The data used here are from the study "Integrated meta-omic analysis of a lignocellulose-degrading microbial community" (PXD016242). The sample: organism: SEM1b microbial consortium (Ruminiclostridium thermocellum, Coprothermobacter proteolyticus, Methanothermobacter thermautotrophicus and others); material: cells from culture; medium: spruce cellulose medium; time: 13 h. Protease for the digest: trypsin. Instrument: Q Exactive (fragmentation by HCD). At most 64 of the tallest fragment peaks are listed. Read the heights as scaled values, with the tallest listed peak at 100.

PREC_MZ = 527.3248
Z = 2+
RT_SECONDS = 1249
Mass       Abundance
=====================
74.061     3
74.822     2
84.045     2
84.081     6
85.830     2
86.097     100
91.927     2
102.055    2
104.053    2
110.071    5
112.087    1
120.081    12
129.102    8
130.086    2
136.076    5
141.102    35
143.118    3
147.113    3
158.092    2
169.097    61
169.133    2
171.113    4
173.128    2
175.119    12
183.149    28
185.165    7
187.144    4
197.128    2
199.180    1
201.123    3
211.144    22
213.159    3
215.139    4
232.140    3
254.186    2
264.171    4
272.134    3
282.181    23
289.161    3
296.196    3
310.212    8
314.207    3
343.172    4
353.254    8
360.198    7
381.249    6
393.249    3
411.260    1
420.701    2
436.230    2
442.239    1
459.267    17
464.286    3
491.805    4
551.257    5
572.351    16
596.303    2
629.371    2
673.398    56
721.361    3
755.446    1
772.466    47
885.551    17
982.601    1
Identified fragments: 74.061 = immonium T, 86.097 = immonium L/I, 112.087 = immonium R-NH3, 141.102 = a2, 143.118 = int VA-CO, 158.092 = y1-NH3, 169.097 = b2, 171.113 = int VA, 173.128 = int VT-CO, 175.119 = y1, 183.149 = int PI-CO, 185.165 = int IV-CO, 187.144 = int TI-CO, 197.128 = int TI-H2O, 201.123 = int VT, 211.144 = int PI, 213.159 = int IV, 215.139 = int TI, 254.186 = a3, 264.171 = b3-H2O, 272.134 = y2-NH3, 282.181 = b3, 289.161 = y2, 296.196 = int IVT-H2O, 310.212 = int PIV, 314.207 = int IVT, 343.172 = y3-NH3, 353.254 = a4, 360.198 = y3, 381.249 = b4, 411.260 = int PIVT, 442.239 = y4-NH3, 459.267 = y4, 464.286 = b5-H2O, 491.805 = y9++, 572.351 = y5, 673.398 = y6, 755.446 = y7-NH3, 772.466 = y7, 885.551 = y8, 982.601 = y9
Match: APIVTIVANR [99%]
PTMs: none; Chemical formula: C47H84N14O13; Monoisotopic mass: 1052.6342 Da; Explained intensity: 87%; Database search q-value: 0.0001; Source protein: Pyruvate synthase subunit PorA (Pyruvate oxidoreductasealpha chain) (POR) (Pyruvic-ferredoxin oxidoreductase subunit alpha) (COPRO5265_1197, B5Y9Q8); Position in protein: 98-107; Precursor neutral mass: 1052.635 Da; Residues the ladder does not order: none